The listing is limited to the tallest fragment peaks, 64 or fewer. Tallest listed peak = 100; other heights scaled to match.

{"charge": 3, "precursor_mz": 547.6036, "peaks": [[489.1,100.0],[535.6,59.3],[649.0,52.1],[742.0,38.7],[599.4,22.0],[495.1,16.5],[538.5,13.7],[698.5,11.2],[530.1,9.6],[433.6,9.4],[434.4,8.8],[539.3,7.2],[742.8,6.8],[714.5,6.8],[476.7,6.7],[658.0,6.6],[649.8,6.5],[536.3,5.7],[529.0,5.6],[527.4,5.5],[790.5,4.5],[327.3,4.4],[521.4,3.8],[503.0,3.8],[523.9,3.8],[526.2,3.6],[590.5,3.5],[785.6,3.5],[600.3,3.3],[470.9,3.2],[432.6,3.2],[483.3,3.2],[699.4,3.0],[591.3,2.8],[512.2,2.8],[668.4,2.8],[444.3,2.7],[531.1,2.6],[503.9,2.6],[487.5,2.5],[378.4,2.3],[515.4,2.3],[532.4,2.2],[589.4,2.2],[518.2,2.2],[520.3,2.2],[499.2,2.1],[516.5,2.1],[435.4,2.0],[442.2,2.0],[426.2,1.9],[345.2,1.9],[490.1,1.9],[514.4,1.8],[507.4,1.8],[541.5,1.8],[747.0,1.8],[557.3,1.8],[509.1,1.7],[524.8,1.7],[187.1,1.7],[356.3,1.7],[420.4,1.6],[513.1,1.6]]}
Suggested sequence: ASSVVQETQGHDNIR
Assignment confidence: firm
Close rivals: nothing close
Elemental formula: C66H109N23O26; Precursor error: -1.5 ppm; Share of listed intensity explained: 40%; Bonds covered: 6 of 14
Assignments: {"y8++": 470.9, "y9++": 535.6, "y10++": 599.4, "y11++": 649.0, "y12++": 698.5, "y13++": 742.0, "y13+++": 495.1, "b5+": 444.3}

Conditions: The sample was obtained from Magallana gigas. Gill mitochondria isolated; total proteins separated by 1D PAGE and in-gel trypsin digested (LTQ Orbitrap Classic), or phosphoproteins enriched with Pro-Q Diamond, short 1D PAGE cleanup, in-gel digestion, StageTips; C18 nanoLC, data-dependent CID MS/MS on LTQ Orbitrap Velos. Sample details: material: gill mitochondria; extract: phosphoprotein-enriched mitochondrial proteins. Proteolytic enzyme: trypsin. The fragment scans are low resolution (about ±0.5 m/z).